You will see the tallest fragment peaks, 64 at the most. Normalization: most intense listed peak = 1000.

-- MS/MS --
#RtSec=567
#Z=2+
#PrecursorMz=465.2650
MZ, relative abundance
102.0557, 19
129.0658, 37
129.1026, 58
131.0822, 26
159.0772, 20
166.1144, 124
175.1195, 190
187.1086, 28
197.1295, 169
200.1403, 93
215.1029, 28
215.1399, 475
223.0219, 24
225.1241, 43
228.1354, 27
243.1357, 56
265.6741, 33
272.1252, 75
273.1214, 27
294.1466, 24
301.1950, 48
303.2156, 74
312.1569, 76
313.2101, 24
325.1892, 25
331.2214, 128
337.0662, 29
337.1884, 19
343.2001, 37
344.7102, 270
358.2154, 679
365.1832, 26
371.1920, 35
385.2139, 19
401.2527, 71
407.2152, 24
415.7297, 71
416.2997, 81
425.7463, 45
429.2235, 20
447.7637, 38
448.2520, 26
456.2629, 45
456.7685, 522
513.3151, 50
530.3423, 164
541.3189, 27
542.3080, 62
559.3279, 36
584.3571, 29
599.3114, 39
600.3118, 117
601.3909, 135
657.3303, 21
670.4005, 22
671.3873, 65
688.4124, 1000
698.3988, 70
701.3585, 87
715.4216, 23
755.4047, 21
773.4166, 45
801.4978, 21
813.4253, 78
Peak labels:
- 175.1195: y1
- 187.1086: a2
- 215.1029: b2
- 272.1252: b3
- 313.2101: y2-H2O
- 331.2214: y2
- 343.2001: a4
- 358.2154: y6++
- 371.1920: b4
- 407.2152: y7-NH3++
- 415.7297: y7++
- 429.2235: y3-NH3
- 456.2629: p-H2O++
- 541.3189: y4-H2O
- 542.3080: y4-NH3
- 559.3279: y4
- 599.3114: b6
- 698.3988: y6-NH3
- 715.4216: y6
- 755.4047: b7
- 813.4253: y7-NH3
Possible identities:
  VDGVIDRR, 0.99
Mods: none
Calculated monoisotopic mass: 928.5090 Da
Precursor error: +6.9 ppm
Backbone bonds with an ion: 6 of 7
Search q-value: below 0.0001
Species: Nitratidesulfovibrio vulgaris
Observed mass: 928.515 Da

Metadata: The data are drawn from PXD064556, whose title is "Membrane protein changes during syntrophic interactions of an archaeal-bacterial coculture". Organisms in this study: Nitratidesulfovibrio vulgaris str. Hildenborough and Methanococcus maripaludis S2. Sample conditions: material: whole cells; medium: CCMA medium, anaerobic, 37 °C; time: stationary phase. Proteins were proteolysed with trypsin. Mass spectrometer: Orbitrap Exploris 480. Fragmentation method: HCD.